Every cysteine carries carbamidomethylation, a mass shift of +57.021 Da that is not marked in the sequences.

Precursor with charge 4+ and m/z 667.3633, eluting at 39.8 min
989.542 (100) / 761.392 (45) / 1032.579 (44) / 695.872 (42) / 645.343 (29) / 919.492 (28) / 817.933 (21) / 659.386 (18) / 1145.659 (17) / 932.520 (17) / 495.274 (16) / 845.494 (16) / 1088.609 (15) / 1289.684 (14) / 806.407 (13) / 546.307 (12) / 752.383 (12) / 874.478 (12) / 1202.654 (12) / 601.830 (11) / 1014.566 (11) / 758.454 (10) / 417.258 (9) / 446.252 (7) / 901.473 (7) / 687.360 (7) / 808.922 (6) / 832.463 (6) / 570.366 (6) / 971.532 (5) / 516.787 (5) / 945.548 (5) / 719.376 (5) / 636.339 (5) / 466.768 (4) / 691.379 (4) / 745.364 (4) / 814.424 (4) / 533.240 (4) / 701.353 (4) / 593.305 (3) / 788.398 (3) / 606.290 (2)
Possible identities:
1. TVDFKNTLLIMTSNVGSSVIEKGGR | 99%
Modified residues: none; Chemical formula: C115H196N32O38S; Calculated mass: 2665.4109 Da; Intensity explained: 90%; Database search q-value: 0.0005
Peak assignments: y4 at 417.258; y9^2 at 466.768; y10^2 at 495.274; b9^2 at 516.787; y5 at 546.307; y12^2 at 601.830; y13-H2O^2 at 636.339; y13^2 at 645.343; y6 at 659.386; y14^2 at 695.872; y15-H2O^2 at 752.383; y7 at 758.454; y15^2 at 761.392; b7-H2O at 788.398; b7 at 806.407; y16-H2O^2 at 808.922; y16^2 at 817.933; y8 at 845.494; y17^2 at 874.478; b8-H2O at 901.473; b8 at 919.492; y9 at 932.520; y10-H2O at 971.532; y10 at 989.542; b9-H2O at 1014.566; b9 at 1032.579; y11 at 1088.609; b10 at 1145.659; y12 at 1202.654; y13 at 1289.684

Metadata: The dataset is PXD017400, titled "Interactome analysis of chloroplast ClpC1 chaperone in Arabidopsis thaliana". The biological source of the sample is Arabidopsis thaliana. Recorded for this sample: material: rosette leaf, StrepTactin affinity eluate. Digestion enzyme: trypsin. The data come from Q Exactive.